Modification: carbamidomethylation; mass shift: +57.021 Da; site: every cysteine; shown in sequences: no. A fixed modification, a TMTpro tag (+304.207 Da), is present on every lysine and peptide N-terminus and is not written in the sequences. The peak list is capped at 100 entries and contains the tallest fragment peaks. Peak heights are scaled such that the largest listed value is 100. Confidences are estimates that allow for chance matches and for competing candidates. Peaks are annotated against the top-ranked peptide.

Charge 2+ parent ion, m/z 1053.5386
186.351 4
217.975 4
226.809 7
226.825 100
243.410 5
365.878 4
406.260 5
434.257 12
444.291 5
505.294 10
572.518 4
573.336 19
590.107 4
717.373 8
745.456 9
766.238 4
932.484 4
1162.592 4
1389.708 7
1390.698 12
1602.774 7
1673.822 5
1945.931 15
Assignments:
y4	444.29
y5 +E	573.34
y8 +MLD	932.48
y10 +TE	1162.59
y13 +GVA	1389.71
b1 +E	434.26
b2 +A	505.29
b4 +PD	717.37
a1	406.26
Top hit: EAPDGVATEMLDEGLVR [90%]
Modified residues: only the fixed ones | Precursor error: -0.4 ppm | Share of listed intensity explained: 29% | Bond coverage: 7 of 16 | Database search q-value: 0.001 | Stretches of unproven order: P3-D4, G5-A7, T8-E9, M10-D12, G14-R17

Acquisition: The proteins had been digested by trypsin. These spectra were measured on Orbitrap Fusion Lumos.